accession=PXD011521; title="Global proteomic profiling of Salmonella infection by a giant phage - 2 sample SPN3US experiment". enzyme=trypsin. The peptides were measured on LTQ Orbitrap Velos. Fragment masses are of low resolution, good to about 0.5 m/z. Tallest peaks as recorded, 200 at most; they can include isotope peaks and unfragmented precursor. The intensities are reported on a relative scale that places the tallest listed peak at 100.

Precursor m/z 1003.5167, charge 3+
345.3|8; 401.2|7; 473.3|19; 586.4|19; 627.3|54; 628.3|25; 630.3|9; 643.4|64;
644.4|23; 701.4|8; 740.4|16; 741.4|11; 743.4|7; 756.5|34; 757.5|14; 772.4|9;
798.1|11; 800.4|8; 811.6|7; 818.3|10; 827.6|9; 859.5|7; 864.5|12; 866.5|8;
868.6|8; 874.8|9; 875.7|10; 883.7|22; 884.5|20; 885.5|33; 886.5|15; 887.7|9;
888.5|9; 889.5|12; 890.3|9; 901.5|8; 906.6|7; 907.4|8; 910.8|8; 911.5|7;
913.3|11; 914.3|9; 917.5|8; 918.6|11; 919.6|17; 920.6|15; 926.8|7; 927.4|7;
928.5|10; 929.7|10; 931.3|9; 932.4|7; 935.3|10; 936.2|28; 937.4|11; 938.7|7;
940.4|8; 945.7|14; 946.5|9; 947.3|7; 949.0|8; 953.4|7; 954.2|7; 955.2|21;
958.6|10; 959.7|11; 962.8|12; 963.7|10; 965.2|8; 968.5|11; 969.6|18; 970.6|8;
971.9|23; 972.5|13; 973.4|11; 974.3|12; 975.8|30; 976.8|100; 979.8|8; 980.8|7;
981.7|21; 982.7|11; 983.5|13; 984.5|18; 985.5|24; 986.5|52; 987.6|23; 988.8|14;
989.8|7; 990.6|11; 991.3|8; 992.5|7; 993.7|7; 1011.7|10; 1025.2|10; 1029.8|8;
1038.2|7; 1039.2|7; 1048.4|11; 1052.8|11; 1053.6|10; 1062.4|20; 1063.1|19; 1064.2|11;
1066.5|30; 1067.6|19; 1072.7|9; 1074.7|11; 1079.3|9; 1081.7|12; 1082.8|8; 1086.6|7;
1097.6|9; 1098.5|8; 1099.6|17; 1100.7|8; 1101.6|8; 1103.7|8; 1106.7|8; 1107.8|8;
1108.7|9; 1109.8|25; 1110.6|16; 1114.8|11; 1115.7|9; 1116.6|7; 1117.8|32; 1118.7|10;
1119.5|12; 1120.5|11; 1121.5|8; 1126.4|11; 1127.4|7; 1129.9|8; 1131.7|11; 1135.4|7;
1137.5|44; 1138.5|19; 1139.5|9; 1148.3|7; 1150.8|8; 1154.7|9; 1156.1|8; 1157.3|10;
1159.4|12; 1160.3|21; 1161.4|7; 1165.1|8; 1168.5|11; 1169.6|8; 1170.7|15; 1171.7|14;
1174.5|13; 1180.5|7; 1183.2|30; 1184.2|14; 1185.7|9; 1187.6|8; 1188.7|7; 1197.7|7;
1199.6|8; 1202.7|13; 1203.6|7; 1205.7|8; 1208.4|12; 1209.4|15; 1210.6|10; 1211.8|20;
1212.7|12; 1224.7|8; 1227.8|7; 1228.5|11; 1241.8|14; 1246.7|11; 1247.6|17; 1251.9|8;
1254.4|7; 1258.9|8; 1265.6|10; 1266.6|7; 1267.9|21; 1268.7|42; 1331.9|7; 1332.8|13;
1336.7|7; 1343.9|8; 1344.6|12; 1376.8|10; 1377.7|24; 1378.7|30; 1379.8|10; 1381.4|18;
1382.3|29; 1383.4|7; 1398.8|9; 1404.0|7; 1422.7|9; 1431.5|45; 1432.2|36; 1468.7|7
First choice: TTAAAC[Carbamidomethyl]LM[Oxidation]TEAPSFANLAALTELGIQVVK isolated at M+1
Reliability: fairly confident, 85%
PTMs: carbamidomethylation on C6 and oxidation on M8; Elemental formula: C131H219N33O43S2; Monoisotopic mass: 3006.5406 Da; Explained intensity: 29%; Residues the ladder does not order: T1-L7, T9-E10, P12-F14, A15-N16
Fragment matches:
y3 345.3
y4 473.3
y5 586.4
y6 643.4
y7 756.5
y8 885.5
y9 986.5
y10 1099.6
y11 1170.7
y12 1241.8
y18^2 936.2
y21^2 1086.6
y22^2 1160.3
b10 1066.5
b11 1137.5
b14 1468.7
b16^2 827.6
b18^2 919.6
b19^2 955.2
b20^2 1011.7
b23^2 1183.2
b24^2 1211.8
b28^2 1431.5
y10-H2O 1081.7
y12-NH3 1224.7
b10-H2O 1048.4
b11-H2O 1119.5
b22-H2O^2 1117.8
b8-H2O or b16-H2O^2 818.3
y6+i 644.4
y7+i 757.5
y8+i 886.5
y9+i 987.6
b10+i 1067.6
y10-H2O+i 1082.8
y10+i 1100.7
b11+i 1138.5
y11+i 1171.7